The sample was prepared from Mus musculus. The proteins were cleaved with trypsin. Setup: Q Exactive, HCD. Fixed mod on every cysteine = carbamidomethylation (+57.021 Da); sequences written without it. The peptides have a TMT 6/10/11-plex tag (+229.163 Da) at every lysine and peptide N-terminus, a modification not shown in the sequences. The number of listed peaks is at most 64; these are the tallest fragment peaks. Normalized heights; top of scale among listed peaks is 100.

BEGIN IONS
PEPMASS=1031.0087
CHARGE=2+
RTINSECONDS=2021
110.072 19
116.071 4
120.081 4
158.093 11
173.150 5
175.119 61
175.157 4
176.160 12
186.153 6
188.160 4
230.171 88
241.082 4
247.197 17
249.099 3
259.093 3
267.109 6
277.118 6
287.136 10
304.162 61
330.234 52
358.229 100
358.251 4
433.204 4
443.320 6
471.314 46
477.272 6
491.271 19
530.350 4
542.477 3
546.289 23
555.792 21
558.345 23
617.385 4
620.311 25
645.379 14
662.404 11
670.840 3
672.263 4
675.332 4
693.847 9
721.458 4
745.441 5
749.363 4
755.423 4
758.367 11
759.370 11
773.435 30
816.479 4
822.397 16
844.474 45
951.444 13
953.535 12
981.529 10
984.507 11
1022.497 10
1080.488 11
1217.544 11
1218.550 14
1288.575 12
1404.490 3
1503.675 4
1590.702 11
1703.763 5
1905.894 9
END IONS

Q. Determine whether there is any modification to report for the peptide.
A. No, none to report.

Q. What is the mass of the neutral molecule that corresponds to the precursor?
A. That works out to 2060.003 Da: (m/z − 1.00728) × 2.

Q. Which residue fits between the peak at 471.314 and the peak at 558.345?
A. The spacing of 87.031 matches serine (S), whose residue mass is 87.032.

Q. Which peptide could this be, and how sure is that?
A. QLSSQAHEEFEIEER (0.99)

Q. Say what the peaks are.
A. 110.072 -> Imm-H; 120.081 -> Imm-F; 158.093 -> y1-NH3; 175.119 -> y1; 230.171 -> intact tag; 241.082 -> int. EE-H2O; 249.099 -> int. HE-H2O; 259.093 -> int. EE; 267.109 -> int. HE; 277.118 -> int. EF; 287.136 -> y2-NH3; 304.162 -> y2; 330.234 -> a1; 358.229 -> b1; 433.204 -> y3; 443.320 -> a2; 471.314 -> b2; 491.271 -> b7++; 530.350 -> a3; 546.289 -> y4; 555.792 -> b8++; 558.345 -> b3; 617.385 -> a4; 620.311 -> b9++; 645.379 -> b4; 675.332 -> y5; 693.847 -> b10++; 745.441 -> a5; 749.363 -> b11-H2O++; 755.423 -> b5-H2O; 758.367 -> b11++; 773.435 -> b5; 816.479 -> a6; 822.397 -> y6; 844.474 -> b6; 951.444 -> y7; 953.535 -> a7; 981.529 -> b7; 1022.497 -> precursor-NH3++; 1080.488 -> y8; 1217.544 -> y9; 1218.550 -> y9 M+1; 1288.575 -> y10; 1503.675 -> y12; 1590.702 -> y13

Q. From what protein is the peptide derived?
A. Isoform 3 of Titin (Ttn, A2ASS6-3), residues 4484 to 4498.

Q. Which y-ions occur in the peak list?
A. y1, y2, y3, y4, y5, y6, y7, y8, y9, y10, y12 and y13.

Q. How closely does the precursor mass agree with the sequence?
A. The theoretical value, m/z 1031.0080, yields a relative error of +0.7 ppm.